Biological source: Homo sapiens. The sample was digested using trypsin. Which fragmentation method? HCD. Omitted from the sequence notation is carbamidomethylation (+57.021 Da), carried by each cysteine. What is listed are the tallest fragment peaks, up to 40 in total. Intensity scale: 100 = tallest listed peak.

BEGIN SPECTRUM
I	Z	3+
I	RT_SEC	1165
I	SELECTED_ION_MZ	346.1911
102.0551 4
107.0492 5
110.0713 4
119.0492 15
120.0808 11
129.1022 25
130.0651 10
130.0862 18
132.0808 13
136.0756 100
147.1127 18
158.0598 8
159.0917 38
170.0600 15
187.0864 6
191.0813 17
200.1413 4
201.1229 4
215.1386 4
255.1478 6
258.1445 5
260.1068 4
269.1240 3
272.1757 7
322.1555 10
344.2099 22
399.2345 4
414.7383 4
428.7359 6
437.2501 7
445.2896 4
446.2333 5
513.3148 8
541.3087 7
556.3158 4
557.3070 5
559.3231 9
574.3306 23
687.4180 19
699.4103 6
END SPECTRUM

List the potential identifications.
YWLERAAK (confidence 0.99)

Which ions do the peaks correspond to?
mz,ion
102.06,imm. E
129.10,y1-H2O
130.09,y1-NH3
136.08,imm. Y
147.11,y1
159.09,imm. W
200.14,y2-H2O
201.12,y2-NH3
322.16,a2
344.21,y6++
399.23,internal LER
428.74,y7-NH3++
437.25,y7++
445.29,y4
556.32,y5-H2O
557.31,y5-NH3
574.33,y5
687.42,y6

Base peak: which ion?
The ion observed at m/z 136.0756 is imm. Y. It represents the immonium ion of tyrosine.

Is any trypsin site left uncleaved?
It contains 1, located after R5.

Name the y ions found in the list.
y1, y4, y5, y6 and y7.